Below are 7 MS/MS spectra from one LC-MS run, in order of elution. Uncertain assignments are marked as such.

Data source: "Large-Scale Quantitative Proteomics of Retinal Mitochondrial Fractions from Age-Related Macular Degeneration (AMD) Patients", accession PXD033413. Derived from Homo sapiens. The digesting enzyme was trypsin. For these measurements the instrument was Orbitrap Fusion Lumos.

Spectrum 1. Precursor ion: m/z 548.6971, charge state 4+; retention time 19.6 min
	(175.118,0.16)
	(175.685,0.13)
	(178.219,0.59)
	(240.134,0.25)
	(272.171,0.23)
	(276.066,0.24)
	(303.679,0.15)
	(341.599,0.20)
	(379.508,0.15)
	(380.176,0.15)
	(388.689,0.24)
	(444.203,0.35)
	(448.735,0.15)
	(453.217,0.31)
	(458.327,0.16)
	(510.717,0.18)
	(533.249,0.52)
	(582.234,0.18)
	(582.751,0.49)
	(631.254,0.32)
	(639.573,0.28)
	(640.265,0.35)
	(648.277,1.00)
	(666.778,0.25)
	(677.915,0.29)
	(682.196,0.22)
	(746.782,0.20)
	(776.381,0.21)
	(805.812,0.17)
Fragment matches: 175.118 y1 +R, 272.171 y2 +P, 533.249 y4 +C[Carbamidomethyl]T, 648.277 y5 +D, 776.381 y6 +K, 388.689 y6 2+, 453.217 y7 2+ +E, 510.717 y8 2+ +D, 582.751 y10 2+ +GS, 631.254 y11 2+ +D[Dehydrated], 666.778 y12 2+ +A, 746.782 y13 2+ +C[Carbamidomethyl], 582.234 y15 3+ +HD, 639.573 y17 3+ +GD, 677.915 y18 3+ +D, 276.066 b2 +C[Carbamidomethyl]D, 380.176 y6-NH3 2+, 444.203 y7-H2O 2+, 682.196 b6-H2O, 341.599 b6-H2O 2+
Leading candidate: C[Carbamidomethyl]DGDHDC[Carbamidomethyl]AD[Dehydrated]GSDEKDC[Carbamidomethyl]TPR (40%); C[Carbamidomethyl]DGD[Dehydrated]HDC[Carbamidomethyl]ADGSDEKDC[Carbamidomethyl]TPR (20%); C[Carbamidomethyl]DGDHD[Dehydrated]C[Carbamidomethyl]ADGSDEKDC[Carbamidomethyl]TPR (20%); anything else (20%)
The doubt is over which residue is modified.

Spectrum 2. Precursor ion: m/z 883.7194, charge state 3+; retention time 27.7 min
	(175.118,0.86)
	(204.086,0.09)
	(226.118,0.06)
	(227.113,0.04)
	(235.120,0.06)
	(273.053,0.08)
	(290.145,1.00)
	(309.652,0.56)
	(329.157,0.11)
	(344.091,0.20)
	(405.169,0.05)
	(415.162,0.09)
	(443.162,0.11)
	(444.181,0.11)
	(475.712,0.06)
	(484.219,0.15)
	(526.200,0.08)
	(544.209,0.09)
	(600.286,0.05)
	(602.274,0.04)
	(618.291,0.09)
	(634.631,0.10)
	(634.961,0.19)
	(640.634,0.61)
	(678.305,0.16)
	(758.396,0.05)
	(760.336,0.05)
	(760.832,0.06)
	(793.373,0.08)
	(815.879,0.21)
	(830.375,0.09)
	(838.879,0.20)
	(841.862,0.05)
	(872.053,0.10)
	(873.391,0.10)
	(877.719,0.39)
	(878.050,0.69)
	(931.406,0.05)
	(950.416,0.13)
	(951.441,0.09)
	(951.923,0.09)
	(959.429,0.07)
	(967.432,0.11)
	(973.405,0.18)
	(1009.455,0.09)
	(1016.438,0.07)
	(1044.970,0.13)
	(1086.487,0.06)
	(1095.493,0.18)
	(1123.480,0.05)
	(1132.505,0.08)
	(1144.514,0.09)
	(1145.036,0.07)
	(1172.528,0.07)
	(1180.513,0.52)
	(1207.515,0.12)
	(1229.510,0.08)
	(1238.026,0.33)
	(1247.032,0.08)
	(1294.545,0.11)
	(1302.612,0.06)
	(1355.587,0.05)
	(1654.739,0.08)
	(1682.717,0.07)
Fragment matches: 175.118 y1 +R, 290.145 y2 +D, 405.169 y3 +D, 618.291 y5 +GR, 309.652 y5 2+, 967.432 y8 +PHD, 484.219 y8 2+, 678.305 y11 2+ +PQY, 838.879 y14 2+ +PHS, 273.053 b2 +C[Pyro-carbamidomethyl]E, 344.091 b3 +A, 443.162 b4 +V, 544.209 b5 +T, 973.405 b9, 1207.515 b11 +PH, 1294.545 b12 +S, 760.336 b14 2+ +PQ, 1682.717 b15 +Y, 841.862 b15 2+, 1016.438 b18 2+ +PHD, 1180.513 b21 2+ +GRD, 1238.026 b22 2+ +D, 600.286 y5-H2O, 950.416 y8-NH3, 475.712 y8-NH3 2+, 830.375 y14-NH3 2+, 951.441 y16-H2O 2+, 951.923 y16-NH3 2+, 1009.455 y17-NH3 2+, 1044.970 y18-NH3 2+, 1095.493 y19-NH3 2+, 1144.514 y20-H2O 2+, 1145.036 y20-NH3 2+, 526.200 b5-H2O, 1229.510 b22-NH3 2+, 415.162 a4, 877.719 precursor-H2O 3+, 878.050 precursor-NH3 3+, 226.118 PQ internal, 235.120 PH internal, 329.157 DGR internal, 444.181 DGRD internal, 760.832 b14 2+ isotope
Leading candidate: C[Pyro-carbamidomethyl]EAVTADSRPHSPQYPHDGRDDR (70%); anything else (30%)

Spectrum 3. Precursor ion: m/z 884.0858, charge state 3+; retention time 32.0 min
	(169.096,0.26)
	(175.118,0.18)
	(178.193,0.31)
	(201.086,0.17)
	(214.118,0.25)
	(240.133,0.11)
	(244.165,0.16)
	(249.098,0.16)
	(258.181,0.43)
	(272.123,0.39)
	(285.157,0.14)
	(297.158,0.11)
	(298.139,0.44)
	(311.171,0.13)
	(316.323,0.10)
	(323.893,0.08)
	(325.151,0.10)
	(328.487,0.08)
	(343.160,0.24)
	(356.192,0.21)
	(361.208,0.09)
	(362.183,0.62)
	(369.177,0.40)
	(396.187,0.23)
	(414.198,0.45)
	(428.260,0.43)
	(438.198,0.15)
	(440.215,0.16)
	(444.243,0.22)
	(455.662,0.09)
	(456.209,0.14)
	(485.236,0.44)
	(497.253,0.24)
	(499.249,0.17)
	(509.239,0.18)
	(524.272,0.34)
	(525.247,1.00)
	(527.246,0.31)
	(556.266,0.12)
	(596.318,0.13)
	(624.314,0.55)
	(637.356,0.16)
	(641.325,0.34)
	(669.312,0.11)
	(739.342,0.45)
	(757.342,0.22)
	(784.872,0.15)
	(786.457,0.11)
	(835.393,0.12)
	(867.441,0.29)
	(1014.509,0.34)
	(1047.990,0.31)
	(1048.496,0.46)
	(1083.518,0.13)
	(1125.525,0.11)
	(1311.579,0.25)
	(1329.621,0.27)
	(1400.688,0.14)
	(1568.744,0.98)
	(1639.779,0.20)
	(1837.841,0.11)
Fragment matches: 244.165 y2 +PK, 444.243 y4 +GE[Methyl], 1014.509 y9, 1329.621 y12 +GEE, 1568.744 y15 +PAA, 784.872 y15 2+, 1639.779 y16 +A, 1047.990 y21 2+, 1083.518 y22 2+ +A, 272.123 b3 +AAE, 343.160 b4 +A, 414.198 b5 +A, 485.236 b6 +A, 556.266 b7 +A, 499.249 y9-NH3 2+, 1125.525 y10-H2O, 325.151 b4-H2O, 396.187 b5-H2O, 835.393 b10-H2O, 214.118 AAA internal, 240.133 AAP internal, 285.157 AAAA internal, 297.158 PAAG internal, 298.139 PAE internal, 311.171 AAAP internal, 369.177 APAE internal, 456.209 PAESA internal, 527.246 PAESAA internal, 1048.496 y21 2+ isotope
Leading candidate: AAEAAAAPAESAAPAAGEEPSKEEGE[Methyl]PK (30%); anything else (70%)

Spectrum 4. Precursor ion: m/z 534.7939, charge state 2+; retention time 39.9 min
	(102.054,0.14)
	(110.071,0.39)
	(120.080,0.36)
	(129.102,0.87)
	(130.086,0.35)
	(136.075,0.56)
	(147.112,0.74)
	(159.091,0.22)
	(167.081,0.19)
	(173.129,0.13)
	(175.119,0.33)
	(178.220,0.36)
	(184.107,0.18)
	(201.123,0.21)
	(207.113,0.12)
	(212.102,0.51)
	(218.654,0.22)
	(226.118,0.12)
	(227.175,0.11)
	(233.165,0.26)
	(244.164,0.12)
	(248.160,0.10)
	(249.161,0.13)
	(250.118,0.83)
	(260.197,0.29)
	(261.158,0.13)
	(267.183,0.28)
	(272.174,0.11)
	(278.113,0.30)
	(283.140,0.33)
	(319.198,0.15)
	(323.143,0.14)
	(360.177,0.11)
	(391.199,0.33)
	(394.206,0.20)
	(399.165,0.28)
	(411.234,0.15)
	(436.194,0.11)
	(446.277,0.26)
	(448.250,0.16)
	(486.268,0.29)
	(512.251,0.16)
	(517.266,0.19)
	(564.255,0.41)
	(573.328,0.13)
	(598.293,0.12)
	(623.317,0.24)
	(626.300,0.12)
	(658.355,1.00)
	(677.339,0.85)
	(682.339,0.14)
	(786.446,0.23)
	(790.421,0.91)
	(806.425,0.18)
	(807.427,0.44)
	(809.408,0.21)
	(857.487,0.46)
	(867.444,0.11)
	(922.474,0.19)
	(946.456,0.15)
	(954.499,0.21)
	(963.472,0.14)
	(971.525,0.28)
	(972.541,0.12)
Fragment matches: 147.112 y1 +K, 260.197 y2 +L, 446.277 y3 +W, 658.355 y5 +PD, 786.446 y6 +K, 857.487 y7 +A, 971.525 y8 +N, 486.268 y8 2+, 212.102 b2 +PN, 283.140 b3 +A, 411.234 b4 +K, 623.317 b6 +PD, 922.474 b8 +WL, 129.102 y1-H2O, 130.086 y1-NH3, 954.499 y8-NH3, 394.206 b4-NH3, 184.107 a2, 399.165 PDW internal, 512.251 PDWL internal, 159.091 Imm-W
Leading candidate: PNAKPDWLK (99%)
Precursor error: -2.9 ppm

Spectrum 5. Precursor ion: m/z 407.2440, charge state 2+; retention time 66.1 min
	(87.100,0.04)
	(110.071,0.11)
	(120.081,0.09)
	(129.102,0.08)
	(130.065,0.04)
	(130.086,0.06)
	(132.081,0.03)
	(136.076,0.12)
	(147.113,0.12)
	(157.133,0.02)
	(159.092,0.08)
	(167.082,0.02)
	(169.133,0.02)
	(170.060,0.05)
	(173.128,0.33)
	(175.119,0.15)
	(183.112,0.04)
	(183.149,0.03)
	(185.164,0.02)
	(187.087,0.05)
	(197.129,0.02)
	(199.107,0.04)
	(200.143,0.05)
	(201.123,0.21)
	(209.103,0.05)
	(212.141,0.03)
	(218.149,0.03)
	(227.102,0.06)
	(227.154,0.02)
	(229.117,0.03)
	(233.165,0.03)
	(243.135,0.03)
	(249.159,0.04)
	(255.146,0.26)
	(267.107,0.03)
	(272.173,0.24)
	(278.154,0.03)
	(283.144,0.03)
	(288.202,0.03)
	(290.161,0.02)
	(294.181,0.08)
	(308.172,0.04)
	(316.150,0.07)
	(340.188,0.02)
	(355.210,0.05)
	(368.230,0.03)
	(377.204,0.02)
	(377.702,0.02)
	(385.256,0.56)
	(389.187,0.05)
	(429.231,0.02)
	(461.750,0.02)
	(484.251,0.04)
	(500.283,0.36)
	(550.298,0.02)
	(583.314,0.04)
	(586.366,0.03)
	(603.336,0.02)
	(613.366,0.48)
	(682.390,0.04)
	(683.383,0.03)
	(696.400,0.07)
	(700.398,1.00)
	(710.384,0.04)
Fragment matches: 175.119 y1 +R, 272.173 y2 +P, 385.256 y3 +L, 500.283 y4 +D, 613.366 y5 +L, 700.398 y6 +S, 201.123 b2 +IS, 429.231 b4 +LD, 255.146 y2-NH3, 368.230 y3-NH3, 682.390 y6-H2O, 183.112 b2-H2O, 173.128 a2, 229.117 LD internal, 316.150 SLD internal
Leading candidate: ISLDLPR (98%)
Precursor error: -2.6 ppm

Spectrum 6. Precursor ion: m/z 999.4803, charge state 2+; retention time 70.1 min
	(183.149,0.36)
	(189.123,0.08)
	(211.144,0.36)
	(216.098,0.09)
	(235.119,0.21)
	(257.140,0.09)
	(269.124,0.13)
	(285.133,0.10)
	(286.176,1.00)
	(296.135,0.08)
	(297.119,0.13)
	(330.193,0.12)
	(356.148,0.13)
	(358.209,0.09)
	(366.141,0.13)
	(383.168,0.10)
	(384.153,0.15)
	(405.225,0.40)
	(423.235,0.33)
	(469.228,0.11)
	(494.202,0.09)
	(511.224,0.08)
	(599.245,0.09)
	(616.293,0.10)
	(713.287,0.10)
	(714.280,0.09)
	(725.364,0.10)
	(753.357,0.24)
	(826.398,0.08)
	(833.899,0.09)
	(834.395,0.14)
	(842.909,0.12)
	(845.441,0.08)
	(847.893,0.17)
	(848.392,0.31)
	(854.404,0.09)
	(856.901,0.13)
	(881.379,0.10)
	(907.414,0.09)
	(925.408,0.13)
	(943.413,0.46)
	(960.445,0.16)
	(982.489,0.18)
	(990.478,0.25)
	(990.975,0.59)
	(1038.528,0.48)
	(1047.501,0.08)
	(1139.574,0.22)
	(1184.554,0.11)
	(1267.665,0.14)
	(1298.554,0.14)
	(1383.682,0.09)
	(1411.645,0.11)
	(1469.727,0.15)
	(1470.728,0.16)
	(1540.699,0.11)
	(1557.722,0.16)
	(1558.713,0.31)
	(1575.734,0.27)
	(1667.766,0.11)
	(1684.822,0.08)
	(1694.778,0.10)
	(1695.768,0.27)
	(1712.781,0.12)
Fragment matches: 189.123 y2 +LG, 286.176 y3 +P, 423.235 y4 +H, 1038.528 y9, 1139.574 y10 +T, 1267.665 y11 +K, 1469.727 y13 +SD, 1684.822 y15 +SQ, 842.909 y15 2+, 960.445 b10, 1575.734 b15, 1712.781 b16 +H, 856.901 b16 2+, 405.225 y4-H2O, 833.899 y15-H2O 2+, 834.395 y15-NH3 2+, 296.135 b4-H2O, 297.119 b4-NH3, 383.168 b5-H2O, 384.153 b5-NH3, 511.224 b6-H2O, 599.245 b7-NH3, 713.287 b8-H2O, 714.280 b8-NH3, 943.413 b10-NH3, 1298.554 b13-NH3, 1411.645 b14-NH3, 1557.722 b15-H2O, 1558.713 b15-NH3, 1694.778 b16-H2O, 1695.768 b16-NH3, 847.893 b16-H2O 2+, 848.392 b16-NH3 2+, 990.478 precursor-H2O 2+, 990.975 precursor-NH3 2+, 183.149 PL-CO internal, 211.144 PL internal, 216.098 SQ internal, 235.119 HP internal, 257.140 FH-CO internal, 285.133 FH internal, 356.148 PEE internal, 469.228 PEEL internal, 753.357 PEELFH internal, 1470.728 y13 isotope
Leading candidate: QGGASQSDKTPEELFHPLG (90%)
Precursor error: -1.5 ppm

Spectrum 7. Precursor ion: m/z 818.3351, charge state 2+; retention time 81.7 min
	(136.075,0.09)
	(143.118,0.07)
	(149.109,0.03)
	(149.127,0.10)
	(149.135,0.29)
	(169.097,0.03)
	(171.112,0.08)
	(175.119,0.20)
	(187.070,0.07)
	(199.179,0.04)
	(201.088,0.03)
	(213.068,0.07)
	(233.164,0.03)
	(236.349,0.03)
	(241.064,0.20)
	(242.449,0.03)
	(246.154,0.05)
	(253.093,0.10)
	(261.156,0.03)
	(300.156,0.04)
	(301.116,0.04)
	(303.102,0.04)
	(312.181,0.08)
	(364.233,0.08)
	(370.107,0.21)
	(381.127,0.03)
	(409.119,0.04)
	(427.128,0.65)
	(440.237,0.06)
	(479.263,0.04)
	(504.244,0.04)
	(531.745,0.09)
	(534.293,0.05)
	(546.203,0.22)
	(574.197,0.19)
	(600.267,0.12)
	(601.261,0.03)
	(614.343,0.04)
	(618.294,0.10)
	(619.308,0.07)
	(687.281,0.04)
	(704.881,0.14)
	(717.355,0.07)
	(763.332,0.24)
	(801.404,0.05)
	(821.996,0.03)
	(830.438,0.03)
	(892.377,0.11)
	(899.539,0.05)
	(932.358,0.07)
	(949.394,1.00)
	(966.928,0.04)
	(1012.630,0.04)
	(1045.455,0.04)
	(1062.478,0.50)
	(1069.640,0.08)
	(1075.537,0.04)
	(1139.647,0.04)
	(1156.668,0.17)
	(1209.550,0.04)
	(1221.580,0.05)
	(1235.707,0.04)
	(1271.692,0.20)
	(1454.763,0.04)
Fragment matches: 175.119 y1 +R, 312.181 y2 +H, 440.237 y3 +Q, 600.267 y4 +C[Carbamidomethyl], 763.332 y5 +Y, 892.377 y6 +E, 949.394 y7 +G, 1062.478 y8 +L, 531.745 y8 2+, 1209.550 y9 +F, 241.064 b2 +C[Pyro-carbamidomethyl]P, 370.107 b3 +E, 427.128 b4 +G, 574.197 b5 +F, 687.281 b6 +L, 1045.455 y8-NH3, 409.119 b4-H2O, 213.068 a2, 546.203 a5, 143.118 LG-CO internal, 171.112 LG internal, 187.070 EG internal, 300.156 LGE internal, 136.075 Imm-Y
Leading candidate: C[Pyro-carbamidomethyl]PEGFLGEYC[Carbamidomethyl]QHR (75%); anything else (25%)